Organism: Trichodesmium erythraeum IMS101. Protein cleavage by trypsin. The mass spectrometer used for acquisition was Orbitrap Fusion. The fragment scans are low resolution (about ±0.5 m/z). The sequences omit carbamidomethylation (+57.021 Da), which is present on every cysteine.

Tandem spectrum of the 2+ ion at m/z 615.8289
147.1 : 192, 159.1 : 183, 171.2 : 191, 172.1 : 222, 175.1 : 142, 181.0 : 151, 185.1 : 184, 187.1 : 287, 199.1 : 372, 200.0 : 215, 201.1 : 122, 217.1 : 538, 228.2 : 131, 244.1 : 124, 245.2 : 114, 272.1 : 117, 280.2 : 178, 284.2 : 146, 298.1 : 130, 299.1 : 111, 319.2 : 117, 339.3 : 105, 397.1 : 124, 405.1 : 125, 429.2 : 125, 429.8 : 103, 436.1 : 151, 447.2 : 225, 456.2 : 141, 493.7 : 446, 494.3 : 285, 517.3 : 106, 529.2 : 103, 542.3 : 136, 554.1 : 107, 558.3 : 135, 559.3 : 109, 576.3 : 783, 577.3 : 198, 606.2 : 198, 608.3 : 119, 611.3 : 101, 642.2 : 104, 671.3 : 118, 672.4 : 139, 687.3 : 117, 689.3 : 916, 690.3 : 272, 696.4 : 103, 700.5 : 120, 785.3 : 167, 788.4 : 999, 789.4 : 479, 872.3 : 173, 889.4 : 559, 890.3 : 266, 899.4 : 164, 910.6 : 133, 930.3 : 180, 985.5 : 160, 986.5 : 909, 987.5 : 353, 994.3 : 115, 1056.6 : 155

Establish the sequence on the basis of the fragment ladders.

Converting the precursor at m/z 615.8289 (2+) to neutral mass gives 1229.643 Da.

The y ladder begins at 19.018 (water plus a proton) and is read from the C-terminus:
y1 175.1: +156.1 = R
y3 319.2: +144.1 = tentatively G + S, order unknown
y4 447.2: +128.0 = K/Q
y5 576.3: +129.1 = E
y6 689.3: +113.0 = L/I
y7 788.4: +99.1 = V
y8 889.4: +101.0 = T
y9 986.5: +97.1 = P
Taking the last y ion from MH+ leaves 244.2 = tentatively D + E, or F + P, or L/I + M, or M(+15.99) + P, order unknown

b series, N-terminal residue first, counted from a proton (1.007):
b? 542.3: +541.3 = residues left unassigned
b? 1056.6: +514.3 = residues left unassigned
Whole peptide (MH+, less water) minus the last b ion: 156.0 = R

Together the steps give (244.2 Da)PTVLE(K/Q)(144.1 Da)R, with each open stretch written as its mass. Each L may be isoleucine.

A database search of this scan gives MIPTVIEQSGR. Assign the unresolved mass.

- MI: calculated 244.125, observed 244.2
- SG: calculated 144.053, observed 144.1
The peptide's calculated mass is 1229.644 Da.

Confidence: near certain, 99%
Annotation: 175.1 is y1+, 319.2 is y3+, 447.2 is y4+, 576.3 is y5+, 689.3 is y6+, 788.4 is y7+, 889.4 is y8+, 986.5 is y9+, 493.7 is y9++, 542.3 is b5+, 1056.6 is b10+, 429.2 is y4-H2O+, 558.3 is y5-H2O+, 671.3 is y6-H2O+, 217.1 is a2+, 577.3 is y5+ isotope, 690.3 is y6+ isotope, 789.4 is y7+ isotope, 890.3 is y8+ isotope, 987.5 is y9+ isotope